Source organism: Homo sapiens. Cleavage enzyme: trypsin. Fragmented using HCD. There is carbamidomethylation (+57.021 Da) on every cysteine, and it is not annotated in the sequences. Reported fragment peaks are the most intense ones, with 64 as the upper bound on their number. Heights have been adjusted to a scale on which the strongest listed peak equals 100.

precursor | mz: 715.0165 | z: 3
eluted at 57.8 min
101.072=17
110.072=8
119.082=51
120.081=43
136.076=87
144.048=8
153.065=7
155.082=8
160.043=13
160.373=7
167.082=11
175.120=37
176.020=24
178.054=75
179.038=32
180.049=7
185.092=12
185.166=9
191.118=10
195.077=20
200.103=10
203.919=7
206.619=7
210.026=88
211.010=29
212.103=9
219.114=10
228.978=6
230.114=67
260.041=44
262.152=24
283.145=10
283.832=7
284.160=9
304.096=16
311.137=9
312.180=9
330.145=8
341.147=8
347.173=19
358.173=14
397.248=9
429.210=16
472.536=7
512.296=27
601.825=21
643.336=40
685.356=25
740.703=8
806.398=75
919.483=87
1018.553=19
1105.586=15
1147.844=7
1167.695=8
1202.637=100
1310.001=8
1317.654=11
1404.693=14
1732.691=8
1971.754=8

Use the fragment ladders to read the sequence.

The precursor at m/z 715.0165 with charge 3+ has a neutral mass of 2142.028 Da.

y ions read from the C-terminal end; the starting point is water plus a proton (19.018):
y1 175.120: +156.102 = R
y2 312.180: +137.060 = H
y4 512.296: +200.116 = a gap (could be L/I + S, or T + V, in either order)
y5 643.336: +131.040 = M
y6 806.398: +163.062 = Y
y7 919.483: +113.085 = L/I
y8 1018.553: +99.070 = V
y9 1105.586: +87.033 = S
y10 1202.637: +97.051 = P
y11 1317.654: +115.017 = D
y12 1404.693: +87.039 = S
Subtract the last y ion from the whole peptide (MH+): 738.34 = an unresolved gap

We read the b series from the N-terminus, starting from a proton (1.007):
b2 230.114: +229.107 = a gap (could be Q + T, in either order)
b3 358.173: +128.059 = Q
b4 429.210: +71.037 = A

b 429.210 plus y 1404.693 differs from the neutral mass plus two protons by 310.14 = a gap (could be F + Y, in either order)

What the steps support is {229.107}QA{310.14}SDPSVLYM{200.116}HR; they leave the rest open. L = Leu or Ile.

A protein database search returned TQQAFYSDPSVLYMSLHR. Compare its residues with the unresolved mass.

- TQ: calculated 229.106, observed 229.107
- FY: calculated 310.132, observed 310.14
- SL: calculated 200.116, observed 200.116
Total: 2142.020 Da calculated, 2142.028 Da from the precursor.

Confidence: confident
Assigned peaks: 175.12 -> y1, 312.18 -> y2, 512.30 -> y4, 643.34 -> y5, 806.40 -> y6, 919.48 -> y7, 1018.55 -> y8, 1105.59 -> y9, 1202.64 -> y10, 601.83 -> y10(2+), 1317.65 -> y11, 1404.69 -> y12, 230.11 -> b2, 358.17 -> b3, 429.21 -> b4, 212.10 -> b2-H2O, 341.15 -> b3-NH3, 167.08 -> internal PS-H2O, 185.09 -> internal PS, 191.12 -> internal AF-CO, 200.10 -> internal QA, 219.11 -> internal AF, 284.16 -> internal PSV, 347.17 -> internal QAF, 397.25 -> internal PSVL, 101.07 -> imm(Q), 110.07 -> imm(H), 120.08 -> imm(F), 136.08 -> imm(Y)